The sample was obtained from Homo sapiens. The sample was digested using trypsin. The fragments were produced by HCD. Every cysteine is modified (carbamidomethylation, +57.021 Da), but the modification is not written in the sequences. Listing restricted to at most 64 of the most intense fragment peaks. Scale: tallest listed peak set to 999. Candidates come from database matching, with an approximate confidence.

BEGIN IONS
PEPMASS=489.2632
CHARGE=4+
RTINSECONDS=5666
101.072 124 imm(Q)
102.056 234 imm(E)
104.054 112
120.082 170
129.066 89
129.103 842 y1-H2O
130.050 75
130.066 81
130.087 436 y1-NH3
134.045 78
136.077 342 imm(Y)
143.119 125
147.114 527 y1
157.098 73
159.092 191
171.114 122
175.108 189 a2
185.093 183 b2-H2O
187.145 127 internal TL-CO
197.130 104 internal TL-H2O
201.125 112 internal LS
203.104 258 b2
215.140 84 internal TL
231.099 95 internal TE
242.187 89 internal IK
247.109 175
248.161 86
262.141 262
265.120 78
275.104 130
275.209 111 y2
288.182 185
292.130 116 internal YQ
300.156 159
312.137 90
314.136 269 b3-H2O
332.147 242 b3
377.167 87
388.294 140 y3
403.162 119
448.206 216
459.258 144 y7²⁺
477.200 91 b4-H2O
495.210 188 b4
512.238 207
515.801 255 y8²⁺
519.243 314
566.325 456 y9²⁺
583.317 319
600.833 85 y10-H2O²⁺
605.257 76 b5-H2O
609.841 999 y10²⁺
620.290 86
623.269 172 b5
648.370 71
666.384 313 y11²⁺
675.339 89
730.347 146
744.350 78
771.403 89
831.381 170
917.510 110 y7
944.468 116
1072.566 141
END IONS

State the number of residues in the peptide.
Residue count: 16.

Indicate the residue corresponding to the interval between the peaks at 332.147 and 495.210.
The residue mass of tyrosine (Y) is 163.063, which matches the gap of 163.063.

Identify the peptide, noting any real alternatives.
TTEYQLSTLEERDIKK, 99%
Probable second peptide in the scan: LGEMWNNTAADDK (3+, m/z 488.89): 171.11 = b2, 262.14 = y2, 300.16 = b3, 377.17 = y3, 448.21 = y4, 519.24 = y5, 620.29 = y6